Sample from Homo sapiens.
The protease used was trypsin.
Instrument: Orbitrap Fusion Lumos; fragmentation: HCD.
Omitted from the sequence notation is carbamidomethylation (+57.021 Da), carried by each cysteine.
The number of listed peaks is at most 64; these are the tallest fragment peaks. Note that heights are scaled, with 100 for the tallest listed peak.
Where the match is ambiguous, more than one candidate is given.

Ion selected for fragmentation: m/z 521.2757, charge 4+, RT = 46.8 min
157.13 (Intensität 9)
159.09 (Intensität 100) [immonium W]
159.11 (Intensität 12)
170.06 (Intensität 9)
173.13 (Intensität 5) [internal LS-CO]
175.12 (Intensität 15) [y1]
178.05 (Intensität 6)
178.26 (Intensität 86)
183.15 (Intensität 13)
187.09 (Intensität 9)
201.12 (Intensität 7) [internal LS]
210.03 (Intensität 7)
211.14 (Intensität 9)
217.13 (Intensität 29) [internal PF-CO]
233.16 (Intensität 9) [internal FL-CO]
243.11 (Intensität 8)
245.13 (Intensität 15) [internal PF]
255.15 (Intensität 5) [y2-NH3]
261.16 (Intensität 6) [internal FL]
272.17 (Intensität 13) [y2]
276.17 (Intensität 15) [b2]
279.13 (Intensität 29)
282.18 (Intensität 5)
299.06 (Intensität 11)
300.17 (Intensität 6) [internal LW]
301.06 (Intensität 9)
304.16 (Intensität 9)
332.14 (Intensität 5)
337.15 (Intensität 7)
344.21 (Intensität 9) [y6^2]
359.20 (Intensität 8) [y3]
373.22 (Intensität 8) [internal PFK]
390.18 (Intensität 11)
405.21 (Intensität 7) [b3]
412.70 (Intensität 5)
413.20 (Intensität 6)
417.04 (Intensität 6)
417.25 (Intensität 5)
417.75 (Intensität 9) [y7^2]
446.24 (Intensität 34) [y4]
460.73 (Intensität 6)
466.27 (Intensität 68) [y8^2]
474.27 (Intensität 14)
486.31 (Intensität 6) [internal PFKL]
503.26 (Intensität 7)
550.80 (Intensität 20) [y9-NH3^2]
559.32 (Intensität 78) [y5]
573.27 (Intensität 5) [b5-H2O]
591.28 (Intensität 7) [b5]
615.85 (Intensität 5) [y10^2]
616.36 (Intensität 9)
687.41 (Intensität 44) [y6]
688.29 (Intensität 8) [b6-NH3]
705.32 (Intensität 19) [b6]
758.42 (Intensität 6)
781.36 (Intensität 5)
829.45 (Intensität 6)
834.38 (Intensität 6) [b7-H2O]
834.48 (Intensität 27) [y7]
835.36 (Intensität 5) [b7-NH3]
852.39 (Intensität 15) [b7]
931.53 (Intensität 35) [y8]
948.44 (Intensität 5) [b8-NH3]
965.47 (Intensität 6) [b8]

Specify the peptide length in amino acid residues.
Residues: 17.

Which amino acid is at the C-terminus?
R, that is, arginine.

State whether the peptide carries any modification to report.
Yes, the peptide is modified: deamidation on N5.

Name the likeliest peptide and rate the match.
1) FKEAN[Deamidated]NFLWPFKLSSPR (90%)
2) FKEANN[Deamidated]FLWPFKLSSPR (10%)

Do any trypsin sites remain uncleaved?
2 missed: after K2 and K12.

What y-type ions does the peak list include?
y1, y2, y3, y4, y5, y6, y7, y8 and y10.

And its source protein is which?
Large ribosomal subunit protein uL30 (RPL7, P18124), residues 201 to 217.

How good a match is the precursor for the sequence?
Calculated m/z: 521.2756; error: +0.1 ppm.